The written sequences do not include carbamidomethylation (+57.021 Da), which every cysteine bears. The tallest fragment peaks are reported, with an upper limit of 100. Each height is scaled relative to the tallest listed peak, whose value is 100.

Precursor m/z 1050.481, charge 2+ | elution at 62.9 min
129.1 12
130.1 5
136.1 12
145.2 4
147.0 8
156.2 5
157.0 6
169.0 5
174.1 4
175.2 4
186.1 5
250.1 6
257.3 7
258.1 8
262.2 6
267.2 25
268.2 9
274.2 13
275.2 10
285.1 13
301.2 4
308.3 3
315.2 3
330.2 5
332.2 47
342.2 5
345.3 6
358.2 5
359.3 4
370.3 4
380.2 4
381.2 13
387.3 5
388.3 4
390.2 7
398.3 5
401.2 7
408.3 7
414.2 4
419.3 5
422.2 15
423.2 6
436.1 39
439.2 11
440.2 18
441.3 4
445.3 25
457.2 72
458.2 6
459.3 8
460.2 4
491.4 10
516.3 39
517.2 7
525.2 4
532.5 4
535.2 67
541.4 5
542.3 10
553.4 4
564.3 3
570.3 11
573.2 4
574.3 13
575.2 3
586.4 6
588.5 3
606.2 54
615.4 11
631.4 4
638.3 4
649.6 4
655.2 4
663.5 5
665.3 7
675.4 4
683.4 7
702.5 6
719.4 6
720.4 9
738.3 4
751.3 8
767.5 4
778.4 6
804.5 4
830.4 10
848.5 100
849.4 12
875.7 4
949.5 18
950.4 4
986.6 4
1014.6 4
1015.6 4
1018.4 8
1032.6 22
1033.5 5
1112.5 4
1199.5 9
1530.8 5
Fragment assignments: y(1)+ +K at 147.0 | y(3)+ +GA at 275.2 | y(4)+ +D at 390.2 | y(5)+ +T at 491.4 | y(7)+ +PY at 751.3 | y(8)+ +P at 848.5 | y(9)+ +T at 949.5 | y(10)+ +Y at 1112.5 | y(11)+ +S at 1199.5 | y(14)+ +PAY at 1530.8 | b(1)+ +[Acetyl]-N at 157.0 | b(2)+ +Q at 285.1 | b(3)+ +G at 342.2 | b(4)+ +D at 457.2 | b(5)+ +L at 570.3 | b(7)+ +PA at 738.3 | y(3)-NH3+ at 258.1 | y(8)-H2O+ at 830.4 | b(2)-H2O+ at 267.2 | b(4)-H2O+ at 439.2 | b(4)-NH3+ at 440.2 | b(7)-H2O+ at 720.4 | a(5)+ at 542.3 | a(1)+ or y(1)-H2O+ at 129.1 | imm. Y at 136.1 | b(4)-NH3+ isotope at 441.3 | b(4)+ isotope at 458.2 | y(8)+ isotope at 849.4 | y(9)+ isotope at 950.4
Putative peptide: [Acetyl]-NQGDLPAYSYTPPYTDGAK, probability 85%
Chemical formula: C94H134N22O33 | Theoretical neutral mass: 2098.9484 Da | Intensity explained: 40% | Bonds covered: 15 of 18 | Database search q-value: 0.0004

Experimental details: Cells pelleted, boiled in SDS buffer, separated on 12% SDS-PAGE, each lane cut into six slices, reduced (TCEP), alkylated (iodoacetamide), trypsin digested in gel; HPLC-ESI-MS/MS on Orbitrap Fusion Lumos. Sample conditions: organism: Salmonella enterica serovar Typhimurium; material: cells; medium: M9CA medium with glucose. Proteolytic enzyme: trypsin. Recorded on Orbitrap Fusion Lumos. The fragment scans are low resolution (about ±0.5 m/z).